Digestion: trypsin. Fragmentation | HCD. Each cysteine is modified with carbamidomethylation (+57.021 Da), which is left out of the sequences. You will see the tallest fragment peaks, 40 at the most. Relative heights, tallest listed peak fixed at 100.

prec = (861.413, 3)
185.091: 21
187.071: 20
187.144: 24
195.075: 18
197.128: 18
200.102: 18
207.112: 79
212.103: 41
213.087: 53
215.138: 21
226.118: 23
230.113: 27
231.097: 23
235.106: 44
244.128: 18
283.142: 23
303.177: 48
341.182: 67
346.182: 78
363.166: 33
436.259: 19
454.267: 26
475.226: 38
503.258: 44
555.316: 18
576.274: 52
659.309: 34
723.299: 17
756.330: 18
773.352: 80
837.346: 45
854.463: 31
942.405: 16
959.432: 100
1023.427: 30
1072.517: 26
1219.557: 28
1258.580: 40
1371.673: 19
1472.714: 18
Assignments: 207.112 [a2], 235.106 [b2], 341.182 [internal PDK], 346.182 [y3], 363.166 [b3], 454.267 [internal PDKL], 475.226 [y4], 576.274 [y5], 659.309 [y6-CH4SO], 723.299 [y6], 773.352 [y7-CH4SO], 837.346 [y7], 959.432 [y8-CH4SO], 1023.427 [y8], 1072.517 [y9-CH4SO], 1258.580 [y11-CH4SO], 1472.714 [y13-CH4SO]
Top hit: YAQTEPDKLTLGEIWNM(ox)TEGNR (90%)
Mods: oxidation on M17; Monoisotopic mass: 2581.2119 Da; Intensity explained: 58%; Cleavages seen: 8 of 21; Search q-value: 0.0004; Measured neutral mass: 2581.217 Da